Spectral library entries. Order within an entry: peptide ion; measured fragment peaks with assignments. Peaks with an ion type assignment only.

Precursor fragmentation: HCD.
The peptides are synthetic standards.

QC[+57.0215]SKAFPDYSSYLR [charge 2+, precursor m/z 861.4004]
175.119, 2 y(1)+
216.134, 2 int(SK)
289.096, 3 b(2)+
376.128, 1 b(3)+
486.212, 2 b(4)-H2O+
504.223, 1 b(4)+
557.249, 1 b(5)-H2O+
558.233, 5 b(5)-NH3+
575.260, 2 b(5)+
704.317, 2 b(6)-H2O+
705.303, 5 b(6)-NH3+
717.355, 2 y(12)++
722.328, 5 b(6)+
788.394, 6 y(6)+
797.373, 2 y(13)++
797.876, 2 y(13)++ 13C
852.396, 45 p-H2O++
852.892, 100 p-NH3++
917.384, 1 b(8)-NH3+
934.412, 1 b(8)+
1000.473, 22 y(8)+
1147.542, 9 y(9)+
1218.579, 8 y(10)+
1346.668, 1 y(11)+
1433.707, 3 y(12)+
Estimated confidence: firm, 99%